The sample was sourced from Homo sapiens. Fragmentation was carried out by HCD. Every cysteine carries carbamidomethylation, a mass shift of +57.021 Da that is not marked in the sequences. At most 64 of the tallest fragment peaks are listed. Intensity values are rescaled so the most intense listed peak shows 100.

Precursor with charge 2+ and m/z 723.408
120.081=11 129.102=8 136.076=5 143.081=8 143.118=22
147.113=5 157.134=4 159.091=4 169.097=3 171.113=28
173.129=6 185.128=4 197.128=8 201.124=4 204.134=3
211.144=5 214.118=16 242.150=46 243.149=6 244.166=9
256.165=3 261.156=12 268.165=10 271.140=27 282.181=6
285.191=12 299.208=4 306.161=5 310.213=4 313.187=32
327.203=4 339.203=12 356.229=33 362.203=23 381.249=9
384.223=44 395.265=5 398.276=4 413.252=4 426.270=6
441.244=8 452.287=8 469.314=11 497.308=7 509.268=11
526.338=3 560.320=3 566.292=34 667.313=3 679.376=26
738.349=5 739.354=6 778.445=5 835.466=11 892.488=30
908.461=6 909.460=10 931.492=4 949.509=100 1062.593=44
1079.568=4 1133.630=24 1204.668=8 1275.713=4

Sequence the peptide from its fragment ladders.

With m/z 723.408 and charge 2+, the precursor has a neutral mass of 1444.801 Da.

y series (read from the C-terminus; start 19.018, water plus a proton):
y1 147.113: +128.095 = K
y2 204.134: +57.021 = G
y3 261.156: +57.022 = G
y4 362.203: +101.047 = T
y5 509.268: +147.065 = F
y6 566.292: +57.024 = G
y7 679.376: +113.084 = L/I
y8 778.445: +99.069 = V
y9 835.466: +57.021 = G
y10 892.488: +57.022 = G
y11 949.509: +57.021 = G
y12 1062.593: +113.084 = L/I
y13 1133.630: +71.037 = A
y14 1204.668: +71.038 = A
y15 1275.713: +71.045 = A
Gap between the last y ion and the whole peptide (MH+): 170.10 = tentatively A + V, or G + L/I, order unknown

b fragments, read from the N-terminus, starting with one proton (1.007):
b2 171.113: +170.106 = tentatively A + V, or G + L/I, order unknown
b3 242.150: +71.037 = A
b4 313.187: +71.037 = A
b5 384.223: +71.036 = A
b6 497.308: +113.085 = L/I

From these steps alone: (170.106 Da)AAALGGGVLGFTGGK. Leu and Ile weigh the same, so both are written L.

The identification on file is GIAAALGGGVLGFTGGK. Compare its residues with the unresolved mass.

170.106 Da is GI, whose residues add up to 170.106.
The whole peptide comes to 1444.804 Da, against 1444.801 measured.

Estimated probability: 99%
Peak identities: 147.113 y1 | 204.134 y2 | 261.156 y3 | 362.203 y4 | 509.268 y5 | 566.292 y6 | 679.376 y7 | 778.445 y8 | 835.466 y9 | 892.488 y10 | 949.509 y11 | 1062.593 y12 | 1133.630 y13 | 1204.668 y14 | 1275.713 y15 | 171.113 b2 | 242.150 b3 | 313.187 b4 | 384.223 b5 | 497.308 b6 | 129.102 y1-H2O | 931.492 y11-H2O | 143.118 a2 | 285.191 a4 | 356.229 a5 | 469.314 a6 | 143.081 int AA | 157.134 int IA-CO | 185.128 int IA | 214.118 int AAA | 256.165 int IAA | 271.140 int GGGV | 327.203 int IAAA | 120.081 Imm-F